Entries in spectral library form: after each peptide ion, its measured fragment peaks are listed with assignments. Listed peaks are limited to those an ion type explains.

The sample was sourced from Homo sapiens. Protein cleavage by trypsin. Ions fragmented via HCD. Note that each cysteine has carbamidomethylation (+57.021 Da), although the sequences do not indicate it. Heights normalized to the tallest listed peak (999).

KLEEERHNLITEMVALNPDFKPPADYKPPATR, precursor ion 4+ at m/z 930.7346
- 606.820 ... 999 "y11++"
- 1212.634 ... 858 "y11+"
- 541.308 ... 466 "y5+"
- 897.462 ... 418 "b15++"
- 812.410 ... 392 "b13++"
- 746.889 ... 372 "b12++"
- 861.943 ... 335 "b14++"
- 850.943 ... 326 "y15++ iso1"
- 850.441 ... 286 "y15++"
- 575.303 ... 271 "b9++"
- 631.845 ... 243 "b10++"
- 488.249 ... 234 "int(PDFK)"
- 832.465 ... 220 "y7+"
- 1115.581 ... 197 "y10+"
- 954.004 ... 196 "b16++"
- 1011.025 ... 193 "b17++"
- 360.154 ... 171 "int(PDF)"
- 999.523 ... 151 "y18++"
- 276.170 ... 149 "int(FK)"
- 907.463 ... 145 "y16++"
- 213.086 ... 140 "int(PD)"
- 738.383 ... 111 "b12-NH3++"
- 1117.572 ... 106 "b19++ iso1"
- 672.332 ... 101 "int(PPADYK)"
- 737.884 ... 101 "b12-H2O++"
- 744.403 ... 98 "y13++"
- 964.005 ... 96 "y17++"
- 558.294 ... 83 "y10++"
- 518.761 ... 79 "b8++"
- 682.368 ... 78 "b11++"
- 474.197 ... 75 "int(NPDF)"
- 120.081 ... 74 "immonium F"
- 1049.057 ... 73 "y19++"
- 670.867 ... 71 "y12++"
- 228.134 ... 68 "int(NL)"
- 381.176 ... 61 "int(PPAD)"
- 212.102 ... 60 "int(NP)"
- 947.490 ... 60 "y8+"
- 888.953 ... 55 "b15-NH3++"
- 1229.618 ... 55 "y22++"
- 1262.682 ... 53 "b10+"
- 1117.065 ... 53 "b19++"
- 567.296 ... 52 "y15+++"
- 673.366 ... 51 "b11-H2O++"
- 803.902 ... 50 "b13-NH3++"
- 175.119 ... 49 "y1+"
- 444.255 ... 48 "y4+"
- 853.435 ... 47 "b14-NH3++"
- 271.157 ... 46 "y5++"
- 669.403 ... 45 "y6+"
- 327.129 ... 43 "int(NPD)"
P(correct): 99%

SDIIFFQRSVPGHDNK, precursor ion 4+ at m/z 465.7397
- 716.360 ... 999 "y12++"
- 642.825 ... 540 "y11++"
- 667.317 ... 428 "y6+"
- 203.066 ... 364 "b2+"
- 175.071 ... 329 "a2+"
- 120.081 ... 324 "immonium F"
- 772.904 ... 269 "y13++"
- 199.181 ... 260 "int(II-CO)"
- 201.123 ... 255 "int(DI-CO)"
- 334.161 ... 233 "y6++"
- 261.157 ... 204 "y2+"
- 707.847 ... 179 "y12-NH3++"
- 129.102 ... 105 "y1-H2O+"
- 147.113 ... 104 "y1+"
- 407.170 ... 96 "int(PGHD)"
- 316.152 ... 94 "b3+"
- 569.301 ... 88 "y10++"
- 131.081 ... 88 "y2++"
- 229.119 ... 79 "int(DI)"
- 227.176 ... 72 "int(II)"
- 376.185 ... 67 "y3+"
- 513.250 ... 53 "y4+"
- 477.915 ... 50 "y12+++"
- 634.319 ... 46 "y11-NH3++"
- 130.086 ... 44 "y1-NH3+"
- 257.125 ... 43 "y4++"
P(correct): 99%

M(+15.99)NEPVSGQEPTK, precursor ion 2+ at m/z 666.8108
- 942.493 ... 999 "y9+"
- 391.130 ... 477 "b3+"
- 262.087 ... 474 "b2+"
- 746.371 ... 258 "y7+"
- 345.215 ... 195 "y3+"
- 471.750 ... 141 "y9++"
- 327.132 ... 132 "b3-CH4SO+"
- 659.336 ... 118 "y6+"
- 245.060 ... 104 "b2-NH3+"
- 1071.533 ... 100 "y10+"
- 598.285 ... 97 "int(PVSGQE)"
- 374.105 ... 76 "b3-NH3+"
- 845.439 ... 70 "y8+"
- 658.301 ... 55 "precursor-NH3++"
- 198.089 ... 51 "b2-CH4SO+"
- 924.483 ... 26 "y9-H2O+"
- 456.247 ... 22 "y4-H2O+"
- 634.812 ... 22 "precursor-CH4SO++"
- 1053.534 ... 19 "y10-H2O+"
- 474.258 ... 19 "y4+"
- 1185.590 ... 19 "y11+"
- 373.122 ... 18 "b3-H2O+"
- 728.361 ... 17 "y7-H2O+"
- 248.163 ... 16 "y2+"
- 147.113 ... 14 "y1+"
- 273.121 ... 12 "int(SGQ)"
P(correct): 99%